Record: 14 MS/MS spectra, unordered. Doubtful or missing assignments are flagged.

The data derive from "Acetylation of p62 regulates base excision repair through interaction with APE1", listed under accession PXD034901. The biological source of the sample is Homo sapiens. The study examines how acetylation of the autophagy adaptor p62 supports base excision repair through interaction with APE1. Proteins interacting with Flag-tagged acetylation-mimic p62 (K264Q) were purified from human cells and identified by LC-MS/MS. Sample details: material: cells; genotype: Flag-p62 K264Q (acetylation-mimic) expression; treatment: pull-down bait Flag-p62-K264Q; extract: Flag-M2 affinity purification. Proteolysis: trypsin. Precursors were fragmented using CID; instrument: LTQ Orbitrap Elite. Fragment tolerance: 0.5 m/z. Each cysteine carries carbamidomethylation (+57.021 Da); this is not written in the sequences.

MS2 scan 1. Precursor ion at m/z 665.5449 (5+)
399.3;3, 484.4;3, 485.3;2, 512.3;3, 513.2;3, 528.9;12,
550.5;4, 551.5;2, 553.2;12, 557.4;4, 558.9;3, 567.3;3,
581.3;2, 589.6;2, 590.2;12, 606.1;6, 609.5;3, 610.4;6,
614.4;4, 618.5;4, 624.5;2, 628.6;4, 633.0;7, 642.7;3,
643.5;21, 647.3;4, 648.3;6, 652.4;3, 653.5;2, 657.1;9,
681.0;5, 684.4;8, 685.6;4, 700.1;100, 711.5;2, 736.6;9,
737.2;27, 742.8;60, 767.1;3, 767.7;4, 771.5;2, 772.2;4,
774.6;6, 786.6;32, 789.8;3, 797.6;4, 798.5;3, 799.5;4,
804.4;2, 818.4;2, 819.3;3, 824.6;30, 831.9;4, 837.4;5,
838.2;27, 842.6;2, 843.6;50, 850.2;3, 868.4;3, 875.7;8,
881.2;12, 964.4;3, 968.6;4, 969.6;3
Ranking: no reliable match

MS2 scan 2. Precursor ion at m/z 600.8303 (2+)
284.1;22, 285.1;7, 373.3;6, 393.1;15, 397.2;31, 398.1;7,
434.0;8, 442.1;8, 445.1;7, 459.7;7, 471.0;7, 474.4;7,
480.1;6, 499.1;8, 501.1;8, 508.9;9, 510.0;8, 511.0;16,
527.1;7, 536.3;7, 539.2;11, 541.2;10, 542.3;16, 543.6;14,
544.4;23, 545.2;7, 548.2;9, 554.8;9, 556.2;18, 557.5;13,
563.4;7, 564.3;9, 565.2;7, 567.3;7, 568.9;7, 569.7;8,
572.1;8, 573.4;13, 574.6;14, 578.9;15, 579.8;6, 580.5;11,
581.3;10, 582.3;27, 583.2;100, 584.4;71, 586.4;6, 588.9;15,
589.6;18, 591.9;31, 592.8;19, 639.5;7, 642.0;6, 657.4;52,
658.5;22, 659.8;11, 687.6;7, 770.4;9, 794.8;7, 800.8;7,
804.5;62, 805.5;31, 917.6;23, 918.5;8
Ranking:
#1 [+27.9949]-GVVLFPWQAR, 0.35
#2 something unlisted, 0.65
Peak annotations:
- 657.4: y5
- 804.5: y6
- 917.6: y7
- 508.9: y8^2
- 284.1: b3
- 397.2: b4
- 544.4: b5
- 542.3: y4-H2O
- 591.9: prec-H2O^2
- 398.1: b4 isotope
- 545.2: b5 isotope
- 658.5: y5 isotope
- 805.5: y6 isotope
- 918.5: y7 isotope

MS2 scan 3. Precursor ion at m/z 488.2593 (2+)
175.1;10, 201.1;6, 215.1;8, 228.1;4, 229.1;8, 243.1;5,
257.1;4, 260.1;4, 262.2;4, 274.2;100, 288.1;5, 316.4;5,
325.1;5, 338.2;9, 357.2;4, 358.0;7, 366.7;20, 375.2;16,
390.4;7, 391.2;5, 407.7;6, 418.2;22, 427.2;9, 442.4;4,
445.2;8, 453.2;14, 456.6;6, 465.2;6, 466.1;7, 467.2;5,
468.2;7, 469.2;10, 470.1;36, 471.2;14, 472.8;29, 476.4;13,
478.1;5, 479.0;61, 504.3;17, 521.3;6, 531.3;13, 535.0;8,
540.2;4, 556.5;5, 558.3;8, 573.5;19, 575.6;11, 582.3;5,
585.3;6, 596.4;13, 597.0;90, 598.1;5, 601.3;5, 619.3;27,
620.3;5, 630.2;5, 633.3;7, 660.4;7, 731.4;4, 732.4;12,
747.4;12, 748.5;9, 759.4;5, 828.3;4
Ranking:
#1 DLSELGSVR, 0.80
#2 something unlisted, 0.20
Peak annotations:
- 175.1: y1
- 274.2: y2
- 418.2: y4
- 531.3: y5
- 660.4: y6
- 747.4: y7
- 229.1: b2
- 445.2: b4
- 558.3: b5
- 427.2: b4-H2O
- 540.2: b5-H2O
- 201.1: a2
- 288.1: a3
- 479.0: prec-H2O^2

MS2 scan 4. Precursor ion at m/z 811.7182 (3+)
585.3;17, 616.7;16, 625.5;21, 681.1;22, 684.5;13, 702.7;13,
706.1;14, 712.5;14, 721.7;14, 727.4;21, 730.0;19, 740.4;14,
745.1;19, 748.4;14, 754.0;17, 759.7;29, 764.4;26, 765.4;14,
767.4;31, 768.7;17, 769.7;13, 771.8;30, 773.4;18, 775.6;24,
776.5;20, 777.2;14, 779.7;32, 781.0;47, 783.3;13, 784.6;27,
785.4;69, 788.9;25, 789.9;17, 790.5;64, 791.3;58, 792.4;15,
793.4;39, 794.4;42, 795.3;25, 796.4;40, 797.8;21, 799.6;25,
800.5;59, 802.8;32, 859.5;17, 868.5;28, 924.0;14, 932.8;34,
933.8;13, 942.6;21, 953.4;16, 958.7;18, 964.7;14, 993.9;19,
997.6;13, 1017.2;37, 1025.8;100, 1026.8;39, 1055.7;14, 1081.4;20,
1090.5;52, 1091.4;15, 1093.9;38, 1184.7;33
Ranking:
#1 [+27.9949]-LLEGEESRLESGM[+15.9949]QNMSIHTK, 0.55
#2 [+27.9949]-LLEGEESRLESGMQNM[+15.9949]SIHTK, 0.25
#3 something unlisted, 0.20
Same sequence; the site is what is uncertain.
Peak annotations (top candidate):
- 585.3: y5
- 625.5: y11^2
- 932.8: y16^2
- 1025.8: y18^2
- 1090.5: y19^2
- 942.6: b8
- 1184.7: b10
- 802.8: b14^2
- 1093.9: b19^2

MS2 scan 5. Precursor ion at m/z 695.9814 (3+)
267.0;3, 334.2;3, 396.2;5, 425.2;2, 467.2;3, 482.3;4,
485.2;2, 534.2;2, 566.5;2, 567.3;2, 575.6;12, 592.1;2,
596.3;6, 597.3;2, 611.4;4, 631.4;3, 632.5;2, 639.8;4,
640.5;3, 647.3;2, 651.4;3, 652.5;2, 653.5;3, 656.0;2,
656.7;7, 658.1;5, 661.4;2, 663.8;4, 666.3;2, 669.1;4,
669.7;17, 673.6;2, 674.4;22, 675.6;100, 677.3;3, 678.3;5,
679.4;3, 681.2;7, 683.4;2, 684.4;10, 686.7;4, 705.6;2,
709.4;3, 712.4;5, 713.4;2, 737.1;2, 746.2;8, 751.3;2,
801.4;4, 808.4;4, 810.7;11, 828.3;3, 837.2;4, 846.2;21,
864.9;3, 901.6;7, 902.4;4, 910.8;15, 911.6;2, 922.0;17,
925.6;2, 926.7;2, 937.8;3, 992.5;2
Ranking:
#1 [+27.9949]-THEAEIVEGENHTYCIR, 0.75
#2 T[+27.9949]HEAEIVEGENHTYCIR, 0.10
#3 something unlisted, 0.15
Same sequence; the site is what is uncertain.
Peak annotations (top candidate):
- 611.4: y4
- 712.4: y5
- 575.6: y9^2
- 639.8: y10^2
- 810.7: y13^2
- 846.2: y14^2
- 910.8: y15^2
- 267.0: b2
- 396.2: b3
- 467.2: b4
- 596.3: b5
- 709.4: b6
- 808.4: b7
- 597.3: b5 isotope
- 713.4: y5 isotope

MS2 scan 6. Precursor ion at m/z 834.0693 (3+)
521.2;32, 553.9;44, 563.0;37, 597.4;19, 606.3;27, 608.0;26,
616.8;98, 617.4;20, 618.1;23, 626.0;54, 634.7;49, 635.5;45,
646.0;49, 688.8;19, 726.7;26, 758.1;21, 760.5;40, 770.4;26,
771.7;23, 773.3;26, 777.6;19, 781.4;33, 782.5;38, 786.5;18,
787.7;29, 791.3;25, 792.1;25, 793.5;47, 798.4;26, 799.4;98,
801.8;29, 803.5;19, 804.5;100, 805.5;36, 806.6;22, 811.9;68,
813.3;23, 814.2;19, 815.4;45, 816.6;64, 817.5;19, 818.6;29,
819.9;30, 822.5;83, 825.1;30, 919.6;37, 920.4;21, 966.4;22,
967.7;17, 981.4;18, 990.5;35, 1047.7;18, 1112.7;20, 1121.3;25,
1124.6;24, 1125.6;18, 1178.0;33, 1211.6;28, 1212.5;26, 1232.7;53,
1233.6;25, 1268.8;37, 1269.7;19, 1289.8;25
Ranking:
#1 GEARPGPTAESASGPSEDPSVNFLK, 0.90
Peak annotations:
- 521.2: y4
- 804.5: y7
- 919.6: y8
- 1232.7: y11
- 616.8: y11^2
- 1289.8: y12
- 688.8: y13^2
- 815.4: y24^3
- 966.4: b10
- 1124.6: b12
- 563.0: b12^2
- 1211.6: b13
- 606.3: b13^2
- 634.7: b14^2
- 990.5: b21^2
- 1047.7: b22^2
- 1121.3: b23^2
- 1178.0: b24^2
- 786.5: y7-H2O
- 597.4: b13-H2O^2
- 805.5: y7 isotope
- 920.4: y8 isotope
- 1125.6: b12 isotope
- 1212.5: b13 isotope
- 1233.6: y11 isotope

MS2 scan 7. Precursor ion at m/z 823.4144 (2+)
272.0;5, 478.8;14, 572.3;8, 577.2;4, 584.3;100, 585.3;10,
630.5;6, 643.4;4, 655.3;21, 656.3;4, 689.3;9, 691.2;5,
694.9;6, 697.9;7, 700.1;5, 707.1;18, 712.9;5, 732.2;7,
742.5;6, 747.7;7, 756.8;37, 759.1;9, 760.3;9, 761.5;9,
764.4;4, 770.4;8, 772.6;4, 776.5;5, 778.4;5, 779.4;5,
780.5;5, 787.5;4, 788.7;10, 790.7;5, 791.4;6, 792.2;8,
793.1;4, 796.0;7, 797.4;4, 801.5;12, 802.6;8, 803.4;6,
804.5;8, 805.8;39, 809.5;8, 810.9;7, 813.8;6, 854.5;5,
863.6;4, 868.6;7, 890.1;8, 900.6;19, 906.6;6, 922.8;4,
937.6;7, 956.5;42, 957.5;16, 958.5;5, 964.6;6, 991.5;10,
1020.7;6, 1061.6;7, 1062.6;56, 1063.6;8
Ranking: none found

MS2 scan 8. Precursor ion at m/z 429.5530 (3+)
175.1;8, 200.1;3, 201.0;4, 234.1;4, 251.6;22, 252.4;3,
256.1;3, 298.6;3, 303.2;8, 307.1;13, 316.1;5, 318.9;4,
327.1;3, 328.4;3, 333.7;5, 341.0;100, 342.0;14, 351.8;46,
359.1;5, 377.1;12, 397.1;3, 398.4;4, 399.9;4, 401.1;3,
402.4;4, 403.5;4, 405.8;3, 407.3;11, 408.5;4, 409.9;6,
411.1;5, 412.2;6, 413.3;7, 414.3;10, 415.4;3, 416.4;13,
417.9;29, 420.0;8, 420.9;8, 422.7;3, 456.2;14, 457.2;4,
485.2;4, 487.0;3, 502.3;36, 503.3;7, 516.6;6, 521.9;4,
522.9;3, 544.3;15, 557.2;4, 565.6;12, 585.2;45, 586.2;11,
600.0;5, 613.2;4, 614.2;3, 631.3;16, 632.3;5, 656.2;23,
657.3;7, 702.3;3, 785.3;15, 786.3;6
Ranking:
#1 [+27.9949]-ARAEEAEAQKR, 0.85
#2 something unlisted, 0.15
Peak annotations:
- 175.1: y1
- 303.2: y2
- 502.3: y4
- 251.6: y4^2
- 631.3: y5
- 316.1: y5^2
- 702.3: y6
- 351.8: y6^2
- 416.4: y7^2
- 256.1: b2
- 327.1: b3
- 456.2: b4
- 585.2: b5
- 656.2: b6
- 785.3: b7
- 413.3: y3-H2O
- 414.3: y3-NH3
- 307.1: y5-H2O^2
- 407.3: y7-H2O^2
- 415.4: y3-NH3 isotope
- 457.2: b4 isotope
- 503.3: y4 isotope
- 586.2: b5 isotope
- 632.3: y5 isotope
- 657.3: b6 isotope
- 786.3: b7 isotope

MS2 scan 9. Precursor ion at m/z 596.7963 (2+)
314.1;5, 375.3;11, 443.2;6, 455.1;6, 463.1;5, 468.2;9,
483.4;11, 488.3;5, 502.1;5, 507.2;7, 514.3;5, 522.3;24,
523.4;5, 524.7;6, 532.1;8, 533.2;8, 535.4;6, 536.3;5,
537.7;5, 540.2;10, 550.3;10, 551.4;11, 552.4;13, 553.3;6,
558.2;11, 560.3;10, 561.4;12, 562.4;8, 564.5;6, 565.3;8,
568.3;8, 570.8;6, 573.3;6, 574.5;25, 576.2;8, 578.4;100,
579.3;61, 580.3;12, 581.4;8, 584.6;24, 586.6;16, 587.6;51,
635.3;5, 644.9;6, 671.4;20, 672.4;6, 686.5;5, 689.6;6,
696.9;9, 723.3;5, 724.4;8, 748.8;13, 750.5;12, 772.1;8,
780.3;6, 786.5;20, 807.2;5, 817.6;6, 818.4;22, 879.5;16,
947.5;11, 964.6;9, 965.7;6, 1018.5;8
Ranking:
#1 [+27.9949]-LTAEDLFEAR, 0.85
#2 something unlisted, 0.15
Peak annotations:
- 375.3: y3
- 522.3: y4
- 635.3: y5
- 750.5: y6
- 879.5: y7
- 443.2: b4
- 558.2: b5
- 671.4: b6
- 818.4: b7
- 947.5: b8
- 1018.5: b9
- 587.6: prec-H2O^2
- 523.4: y4 isotope
- 672.4: b6 isotope

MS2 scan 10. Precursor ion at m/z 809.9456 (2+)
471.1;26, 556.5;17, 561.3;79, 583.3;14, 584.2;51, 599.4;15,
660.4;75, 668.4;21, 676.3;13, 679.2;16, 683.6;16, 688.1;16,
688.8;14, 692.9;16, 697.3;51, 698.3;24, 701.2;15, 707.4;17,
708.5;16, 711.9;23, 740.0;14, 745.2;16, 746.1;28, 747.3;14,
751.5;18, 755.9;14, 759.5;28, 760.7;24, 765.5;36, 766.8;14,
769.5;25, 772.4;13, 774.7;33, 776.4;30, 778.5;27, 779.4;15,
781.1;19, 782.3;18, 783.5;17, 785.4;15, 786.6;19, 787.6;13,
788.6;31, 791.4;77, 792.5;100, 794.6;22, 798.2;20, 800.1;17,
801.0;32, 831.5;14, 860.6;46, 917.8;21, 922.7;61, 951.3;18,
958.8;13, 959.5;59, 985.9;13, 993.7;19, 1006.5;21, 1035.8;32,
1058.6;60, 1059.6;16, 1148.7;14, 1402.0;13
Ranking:
#1 [+27.9949]-GQQELLYVVPFVAK, 0.90
Peak annotations:
- 561.3: y5
- 660.4: y6
- 759.5: y7
- 922.7: y8
- 1035.8: y9
- 1148.7: y10
- 471.1: b4
- 584.2: b5
- 697.3: b6
- 860.6: b7
- 959.5: b8
- 1058.6: b9
- 801.0: prec-H2O^2
- 698.3: b6 isotope
- 1059.6: b9 isotope

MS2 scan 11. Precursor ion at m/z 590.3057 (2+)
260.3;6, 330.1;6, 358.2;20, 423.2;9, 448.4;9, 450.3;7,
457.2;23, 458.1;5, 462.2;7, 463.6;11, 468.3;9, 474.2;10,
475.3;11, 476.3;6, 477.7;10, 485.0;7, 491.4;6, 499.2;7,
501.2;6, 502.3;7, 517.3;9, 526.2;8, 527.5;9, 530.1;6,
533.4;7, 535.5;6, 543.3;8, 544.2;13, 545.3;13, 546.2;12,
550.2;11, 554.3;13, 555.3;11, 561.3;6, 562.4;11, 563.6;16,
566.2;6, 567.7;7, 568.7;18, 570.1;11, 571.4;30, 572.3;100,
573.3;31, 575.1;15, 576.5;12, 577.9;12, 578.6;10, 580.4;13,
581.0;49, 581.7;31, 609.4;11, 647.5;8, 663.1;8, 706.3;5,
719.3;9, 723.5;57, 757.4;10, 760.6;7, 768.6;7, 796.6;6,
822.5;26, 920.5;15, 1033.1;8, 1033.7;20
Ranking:
#1 [+27.9949]-SELVNWYLK, 0.90
Peak annotations:
- 260.3: y2
- 423.2: y3
- 609.4: y4
- 723.5: y5
- 822.5: y6
- 468.3: y7^2
- 358.2: b3
- 457.2: b4
- 571.4: b5
- 757.4: b6
- 920.5: b7
- 1033.7: b8
- 706.3: y5-NH3
- 554.3: b5-NH3
- 543.3: a5
- 581.0: prec-H2O^2
- 458.1: b4 isotope

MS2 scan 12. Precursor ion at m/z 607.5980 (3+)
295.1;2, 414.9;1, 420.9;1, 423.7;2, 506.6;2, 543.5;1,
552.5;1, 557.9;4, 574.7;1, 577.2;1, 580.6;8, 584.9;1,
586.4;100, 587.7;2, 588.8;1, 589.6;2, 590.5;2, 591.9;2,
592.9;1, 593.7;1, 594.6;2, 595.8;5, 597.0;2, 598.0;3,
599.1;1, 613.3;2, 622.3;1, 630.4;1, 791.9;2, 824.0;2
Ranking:
#1 [+27.9949]-M[+15.9949]EQERQEQEERER, 0.35
#2 something unlisted, 0.65
Peak annotations:
- 295.1: y4^2

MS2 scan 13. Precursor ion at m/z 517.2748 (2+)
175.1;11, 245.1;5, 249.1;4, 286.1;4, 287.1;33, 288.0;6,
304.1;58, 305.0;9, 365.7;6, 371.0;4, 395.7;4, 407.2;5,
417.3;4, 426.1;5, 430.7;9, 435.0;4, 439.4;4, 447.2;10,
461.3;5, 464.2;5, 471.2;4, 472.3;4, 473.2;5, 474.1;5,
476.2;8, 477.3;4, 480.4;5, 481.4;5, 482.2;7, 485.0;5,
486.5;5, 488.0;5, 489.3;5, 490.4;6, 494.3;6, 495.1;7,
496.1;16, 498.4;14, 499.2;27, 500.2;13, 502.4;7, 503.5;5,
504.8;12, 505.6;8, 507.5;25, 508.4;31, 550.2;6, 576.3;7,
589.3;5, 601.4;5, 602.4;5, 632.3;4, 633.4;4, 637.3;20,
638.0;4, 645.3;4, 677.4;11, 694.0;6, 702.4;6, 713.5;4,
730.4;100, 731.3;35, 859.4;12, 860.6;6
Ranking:
#1 FRPSLEER, 0.30
#2 RDVYLS[+27.9949]PR, 0.05
#3 something unlisted, 0.65
More than one sequence is compatible with the scan.
Peak annotations (top candidate):
- 175.1: y1
- 730.4: y6
- 601.4: b5
- 859.4: b7
- 471.2: b4-NH3
- 702.4: a6
- 287.1: b2-NH3 or y2-NH3
- 304.1: y2 or b2
- 508.4: prec-H2O^2
- 731.3: y6 isotope
- 860.6: b7 isotope

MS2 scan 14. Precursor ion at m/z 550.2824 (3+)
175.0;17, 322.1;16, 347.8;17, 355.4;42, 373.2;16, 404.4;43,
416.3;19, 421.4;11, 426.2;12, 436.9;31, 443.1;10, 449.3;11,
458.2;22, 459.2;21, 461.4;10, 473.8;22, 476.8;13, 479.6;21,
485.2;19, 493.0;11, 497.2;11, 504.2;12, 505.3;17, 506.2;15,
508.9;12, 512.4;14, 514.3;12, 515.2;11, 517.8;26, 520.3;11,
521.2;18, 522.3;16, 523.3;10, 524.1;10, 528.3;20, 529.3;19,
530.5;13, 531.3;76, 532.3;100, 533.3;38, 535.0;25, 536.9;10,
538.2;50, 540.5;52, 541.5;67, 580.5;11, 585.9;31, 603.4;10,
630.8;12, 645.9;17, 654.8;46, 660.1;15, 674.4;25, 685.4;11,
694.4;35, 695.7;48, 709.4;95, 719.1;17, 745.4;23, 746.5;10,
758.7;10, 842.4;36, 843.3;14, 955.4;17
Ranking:
#1 [+27.9949]-ALEHFTDLYDIKR, 0.80
#2 something unlisted, 0.20
Peak annotations:
- 175.0: y1
- 416.3: y3
- 531.3: y4
- 694.4: y5
- 404.4: y6^2
- 512.4: y8^2
- 585.9: y9^2
- 654.8: y10^2
- 436.9: y10^3
- 719.1: y11^2
- 842.4: b7
- 955.4: b8
- 514.3: y4-NH3
- 355.4: b6-H2O^2
- 843.3: b7 isotope